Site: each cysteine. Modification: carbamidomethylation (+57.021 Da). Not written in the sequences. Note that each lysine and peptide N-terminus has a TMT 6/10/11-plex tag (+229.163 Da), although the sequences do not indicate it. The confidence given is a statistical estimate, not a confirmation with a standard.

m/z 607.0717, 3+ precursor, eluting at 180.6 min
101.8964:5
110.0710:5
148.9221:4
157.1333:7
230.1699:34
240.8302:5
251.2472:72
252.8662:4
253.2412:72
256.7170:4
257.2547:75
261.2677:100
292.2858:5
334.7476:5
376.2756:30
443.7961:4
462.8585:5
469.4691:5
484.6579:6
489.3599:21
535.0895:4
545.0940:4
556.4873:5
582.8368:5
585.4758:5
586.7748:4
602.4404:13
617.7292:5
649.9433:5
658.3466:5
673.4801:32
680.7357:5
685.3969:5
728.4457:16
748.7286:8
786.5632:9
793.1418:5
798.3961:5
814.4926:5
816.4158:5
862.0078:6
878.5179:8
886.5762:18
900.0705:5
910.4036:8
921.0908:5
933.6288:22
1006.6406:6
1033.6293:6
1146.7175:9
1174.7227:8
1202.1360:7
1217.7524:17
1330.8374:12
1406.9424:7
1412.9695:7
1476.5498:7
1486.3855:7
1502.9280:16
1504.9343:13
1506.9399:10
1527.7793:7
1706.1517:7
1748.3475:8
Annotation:
376.2756,y1 +K
489.3599,y2 +L
602.4404,y3 +L
673.4801,y4 +A
786.5632,y5 +I
933.6288,y6 +F
886.5762,b4
443.7961,b4++
1033.6293,b5 +F
1146.7175,b6 +I
1217.7524,b7 +A
1330.8374,b8 +L
230.1699,whole tag
Ranking:
1) LKADFIALLK, 99%
Mods: only the fixed ones | Molecular formula: C79[13C]12H154N15[15N]3O19 | Share of listed intensity explained: 27% | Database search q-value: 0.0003 | From protein: Transcription elongation regulator 1 (MGAL_10B061028, A0A8B6FQY8) | Observed mass: 1818.193 Da | Residues whose order the peaks leave open: L1-D4

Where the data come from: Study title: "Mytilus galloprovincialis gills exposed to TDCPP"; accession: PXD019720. Material from Mytilus galloprovincialis was analysed. The sample: run type: fraction series; material: gills; mixed conditions: control, solvent control (acetone) and TDCPP 10 µg/L at 7 and 28 days; extract: high pH reversed-phase peptide fraction; fraction: fraction 8. The enzyme used for digestion was trypsin. Spectra from LTQ Orbitrap Elite.